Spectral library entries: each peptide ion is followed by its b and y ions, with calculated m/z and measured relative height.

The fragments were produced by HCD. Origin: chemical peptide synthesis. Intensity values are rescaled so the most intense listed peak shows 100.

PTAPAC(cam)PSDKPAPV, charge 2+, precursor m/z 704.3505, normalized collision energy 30
199.108  21 <b(2)>
215.139  99 <y(2)>
270.145  33 <b(3)>
569.782  57 <y(11)²⁺>
597.285  13 <b(12)²⁺>
598.265  19 <b(6)>
605.300  30 <y(12)²⁺>
810.436  71 <y(8)>
970.466  19 <y(9)>
1138.556  100 <y(11)>
1193.562  24 <b(12)>
1209.593  21 <y(12)>

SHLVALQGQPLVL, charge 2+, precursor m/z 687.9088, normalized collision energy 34
132.102  4 <y(1)>
225.098  32 <b(2)>
231.170  36 <y(2)>
311.190  8 <b(6)²⁺>
338.182  56 <b(3)>
344.254  2 <y(3)>
375.219  33 <b(7)²⁺>
403.730  19 <b(8)²⁺>
437.251  43 <b(4)>
441.307  33 <y(4)>
467.759  16 <b(9)²⁺>
508.288  68 <b(5)>
516.285  25 <b(10)²⁺>
621.372  70 <b(6)>
749.430  41 <b(7)>
806.452  21 <b(8)>
934.510  100 <b(9)>
1031.563  3 <b(10)>
1144.647  11 <b(11)>

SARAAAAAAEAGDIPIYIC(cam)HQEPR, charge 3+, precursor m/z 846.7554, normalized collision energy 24
272.172  31 <y(2)>
435.725  23 <b(10)²⁺>
471.244  15 <b(11)²⁺>
551.759  15 <y(8)²⁺>
557.268  38 <b(13)²⁺>
613.810  8 <b(14)²⁺>
656.827  100 <y(10)²⁺>
670.363  8 <b(8)>
713.369  23 <y(11)²⁺>
741.400  15 <b(9)>
826.362  15 <y(6)>
870.443  15 <b(10)>
939.447  15 <y(7)>
1102.510  8 <y(8)>
1113.528  62 <b(13)>
1134.047  15 <b(22)²⁺>
1226.612  38 <b(14)>
1312.647  62 <y(10)>

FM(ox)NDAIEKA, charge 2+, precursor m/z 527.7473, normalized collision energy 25
218.150  37 <y(2)>
295.111  41 <b(2)>
347.193  29 <y(3)>
409.154  6 <b(3)>
454.213  20 <y(8)²⁺>
460.277  13 <y(4)>
483.223  5 <b(8)²⁺>
524.181  16 <b(4)>
531.314  17 <y(5)>
595.218  14 <b(5)>
646.341  13 <y(6)>
708.302  16 <b(6)>
760.384  100 <y(7)>
837.345  20 <b(7)>
907.419  21 <y(8)>

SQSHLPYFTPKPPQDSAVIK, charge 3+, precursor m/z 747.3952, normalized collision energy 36
147.113  47 <y(1)>
216.098  21 <b(2)>
260.197  29 <y(2)>
303.130  6 <b(3)>
359.265  6 <y(3)>
429.240  15 <y(8)²⁺>
430.302  3 <y(4)>
440.189  71 <b(4)>
477.766  52 <y(9)²⁺>
531.256  3 <b(9)²⁺>
553.273  99 <b(5)>
590.340  3 <y(11)²⁺>
632.361  4 <y(6)>
650.326  6 <b(6)>
760.420  5 <y(7)>
813.389  20 <b(7)>
844.456  9 <y(15)²⁺>
857.473  33 <y(8)>
862.426  3 <b(15)²⁺>
900.998  2 <y(16)²⁺>
941.460  8 <b(17)²⁺>
954.525  100 <y(9)>
960.457  10 <b(8)>
1061.505  8 <b(9)>
1082.620  6 <y(10)>
1179.673  19 <y(11)>
1280.721  3 <y(12)>
1687.905  3 <y(15)>

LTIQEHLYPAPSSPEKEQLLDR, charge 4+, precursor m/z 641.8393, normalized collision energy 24
215.139  23 <b(2)>
418.237  4 <b(7)²⁺>
466.912  59 <y(12)³⁺>
499.769  10 <b(8)²⁺>
522.942  31 <y(14)³⁺>
548.295  7 <b(9)²⁺>
564.306  10 <y(9)²⁺>
577.297  4 <y(15)³⁺>
583.814  11 <b(10)²⁺>
607.822  7 <y(10)²⁺>
651.338  10 <y(11)²⁺>
660.678  3 <y(17)³⁺>
699.865  100 <y(12)²⁺>
703.692  4 <y(18)³⁺>
722.383  4 <b(6)>
735.383  10 <y(13)²⁺>
746.378  11 <y(19)³⁺>
773.415  1 <y(6)>
783.910  53 <y(14)²⁺>
784.073  76 <y(20)³⁺>
817.755  39 <y(21)³⁺>
835.467  9 <b(7)>
865.441  6 <y(15)²⁺>
998.531  14 <b(8)>
1166.620  9 <b(10)>

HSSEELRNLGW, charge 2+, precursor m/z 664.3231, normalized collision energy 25
205.097  11 <y(1)>
225.098  100 <b(2)>
262.119  10 <y(2)>
312.130  5 <b(3)>
375.203  2 <y(3)>
420.204  2 <b(7)²⁺>
441.173  9 <b(4)>
477.225  8 <b(8)²⁺>
489.246  3 <y(4)>
533.767  44 <b(9)²⁺>
562.278  46 <b(10)²⁺>
570.215  14 <b(5)>
595.794  2 <y(10)²⁺>
645.347  12 <y(5)>
683.299  6 <b(6)>
758.431  20 <y(6)>
839.401  4 <b(7)>
887.473  13 <y(7)>
953.444  3 <b(8)>
1016.516  13 <y(8)>
1066.528  4 <b(9)>
1103.548  88 <y(9)>
1123.549  7 <b(10)>
1190.580  87 <y(10)>

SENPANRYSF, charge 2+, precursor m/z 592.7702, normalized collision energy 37
166.086  24 <y(1)>
217.082  36 <b(2)>
253.118  9 <y(2)>
331.125  6 <b(3)>
427.711  12 <y(7)²⁺>
572.283  4 <y(4)>
686.326  21 <y(5)>
757.363  26 <y(6)>
769.359  3 <b(7)>
854.416  100 <y(7)>
932.422  2 <b(8)>
968.458  23 <y(8)>

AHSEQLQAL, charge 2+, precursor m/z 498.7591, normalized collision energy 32
132.102  44 <y(1)>
203.139  41 <y(2)>
209.103  22 <b(2)>
277.122  13 <b(5)²⁺>
296.135  8 <b(3)>
331.198  2 <y(3)>
333.664  13 <b(6)²⁺>
397.693  5 <b(7)²⁺>
425.178  14 <b(4)>
433.212  4 <b(8)²⁺>
553.237  100 <b(5)>
666.321  59 <b(6)>
794.379  29 <b(7)>
865.416  10 <b(8)>

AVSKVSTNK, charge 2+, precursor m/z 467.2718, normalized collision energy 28
147.113  22 <y(1)>
171.113  36 <b(2)>
258.145  8 <b(3)>
261.156  7 <y(2)>
338.703  4 <y(6)²⁺>
362.203  5 <y(3)>
382.219  63 <y(7)²⁺>
386.240  4 <b(4)>
431.753  18 <y(8)²⁺>
449.235  22 <y(4)>
485.308  8 <b(5)>
548.304  38 <y(5)>
572.340  2 <b(6)>
673.388  2 <b(7)>
676.399  14 <y(6)>
763.431  100 <y(7)>

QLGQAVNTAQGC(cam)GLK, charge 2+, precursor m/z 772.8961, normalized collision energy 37
147.113  21 <y(1)>
242.150  35 <b(2)>
260.197  9 <y(2)>
299.171  92 <b(3)>
317.218  27 <y(3)>
427.230  8 <b(4)>
477.249  30 <y(4)>
498.267  3 <b(5)>
534.270  93 <y(5)>
662.329  35 <y(6)>
733.366  53 <y(7)>
834.414  49 <y(8)>
948.457  100 <y(9)>
1047.525  69 <y(10)>
1118.562  46 <y(11)>
1246.621  3 <y(12)>
1303.642  35 <y(13)>

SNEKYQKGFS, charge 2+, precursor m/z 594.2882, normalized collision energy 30
202.082  100 <b(2)>
253.118  31 <y(2)>
331.125  32 <b(3)>
429.229  18 <y(7)²⁺>
438.235  50 <y(4)>
459.220  32 <b(4)>
468.233  19 <b(8)²⁺>
493.751  19 <y(8)²⁺>
541.767  45 <b(9)²⁺>
550.772  47 <y(9)²⁺>
566.293  18 <y(5)>
622.283  19 <b(5)>
729.357  55 <y(6)>
750.342  22 <b(6)>
857.452  45 <y(7)>
878.437  24 <b(7)>
935.458  26 <b(8)>
986.494  33 <y(8)>